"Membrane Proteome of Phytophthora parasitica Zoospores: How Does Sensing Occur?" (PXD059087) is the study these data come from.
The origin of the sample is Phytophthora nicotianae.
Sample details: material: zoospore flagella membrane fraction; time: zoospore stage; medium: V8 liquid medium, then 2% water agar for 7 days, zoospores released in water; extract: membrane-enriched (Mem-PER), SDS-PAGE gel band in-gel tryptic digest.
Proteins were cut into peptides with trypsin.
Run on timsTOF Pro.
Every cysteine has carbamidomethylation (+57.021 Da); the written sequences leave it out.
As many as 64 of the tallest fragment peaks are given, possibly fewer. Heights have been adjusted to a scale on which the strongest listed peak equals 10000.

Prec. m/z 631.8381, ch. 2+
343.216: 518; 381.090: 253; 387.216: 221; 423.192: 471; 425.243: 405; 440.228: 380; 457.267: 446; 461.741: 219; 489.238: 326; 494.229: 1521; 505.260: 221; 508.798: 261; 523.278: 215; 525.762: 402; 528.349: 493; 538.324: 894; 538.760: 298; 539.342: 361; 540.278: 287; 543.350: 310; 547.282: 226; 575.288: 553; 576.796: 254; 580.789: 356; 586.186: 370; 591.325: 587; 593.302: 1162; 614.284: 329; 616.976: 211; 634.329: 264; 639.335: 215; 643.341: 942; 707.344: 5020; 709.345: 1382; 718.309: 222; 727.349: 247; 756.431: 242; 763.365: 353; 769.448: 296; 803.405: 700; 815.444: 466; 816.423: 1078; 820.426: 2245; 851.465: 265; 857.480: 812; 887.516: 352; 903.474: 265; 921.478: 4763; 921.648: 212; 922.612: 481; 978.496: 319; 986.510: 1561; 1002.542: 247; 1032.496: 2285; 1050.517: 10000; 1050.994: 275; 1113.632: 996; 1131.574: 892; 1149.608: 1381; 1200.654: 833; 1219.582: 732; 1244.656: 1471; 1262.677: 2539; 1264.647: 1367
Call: LVETLNVAM[Oxidation]EK
Probability correct: 99%
Formula: C54H95N13O19S
Calculated monoisotopic mass: 1261.6588 Da
Precursor error: +2.3 ppm
Share of listed intensity explained: 57%
Backbone bonds with an ion: 7 of 10
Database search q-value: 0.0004
Observed mass: 1261.662 Da
Annotated peaks: 423.19: y3, 425.24: b4-H2O, 494.23: y4, 525.76: y9++, 538.32: b5-H2O, 593.30: y5, 643.34: y6-CH4SO, 707.34: y6, 756.43: y7-CH4SO, 769.45: b7, 803.41: y7-NH3, 820.43: y7, 857.48: y8-CH4SO, 921.48: y8, 1050.52: y9, 1131.57: y10-H2O, 1262.68: p